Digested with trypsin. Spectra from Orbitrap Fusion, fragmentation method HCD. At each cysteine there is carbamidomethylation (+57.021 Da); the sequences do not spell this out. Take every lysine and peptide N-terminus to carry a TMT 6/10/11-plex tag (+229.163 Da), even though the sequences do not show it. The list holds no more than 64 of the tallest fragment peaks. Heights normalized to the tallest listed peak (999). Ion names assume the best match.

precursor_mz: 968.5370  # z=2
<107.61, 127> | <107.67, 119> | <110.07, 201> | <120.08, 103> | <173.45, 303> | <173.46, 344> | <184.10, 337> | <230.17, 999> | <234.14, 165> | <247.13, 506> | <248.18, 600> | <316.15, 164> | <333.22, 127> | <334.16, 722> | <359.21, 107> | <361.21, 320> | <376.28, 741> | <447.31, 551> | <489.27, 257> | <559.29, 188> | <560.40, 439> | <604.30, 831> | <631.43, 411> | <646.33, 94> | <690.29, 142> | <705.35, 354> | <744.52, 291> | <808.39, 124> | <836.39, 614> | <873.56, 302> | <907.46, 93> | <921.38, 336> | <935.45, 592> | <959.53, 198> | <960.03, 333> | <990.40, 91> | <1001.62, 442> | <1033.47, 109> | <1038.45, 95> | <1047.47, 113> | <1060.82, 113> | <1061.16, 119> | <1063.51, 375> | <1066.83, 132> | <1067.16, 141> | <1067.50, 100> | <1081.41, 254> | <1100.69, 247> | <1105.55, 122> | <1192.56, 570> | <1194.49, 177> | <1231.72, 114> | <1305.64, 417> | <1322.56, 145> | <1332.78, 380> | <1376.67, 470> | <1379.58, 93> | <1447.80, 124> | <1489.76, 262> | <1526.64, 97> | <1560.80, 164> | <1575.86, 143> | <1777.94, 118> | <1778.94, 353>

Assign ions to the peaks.
376.28 -> y1, 447.31 -> y2, 560.40 -> y3, 631.43 -> y4, 744.52 -> y5, 873.56 -> y6, 1001.62 -> y7, 1100.69 -> y8, 1231.72 -> y9, 1332.78 -> y10, 1447.80 -> y11, 1575.86 -> y12, 361.21 -> b1, 489.27 -> b2, 604.30 -> b3, 705.35 -> b4, 836.39 -> b5, 935.45 -> b6, 1063.51 -> b7, 1192.56 -> b8, 1305.64 -> b9, 1376.67 -> b10, 1489.76 -> b11, 1560.80 -> b12, 333.22 -> a1, 808.39 -> a5, 907.46 -> a6, 959.53 -> p-18^2+, 960.03 -> p-17^2+, 230.17 -> whole tag

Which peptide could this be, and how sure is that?
MQDTMVQELALAK
Estimated confidence: 99%
Runners-up: none found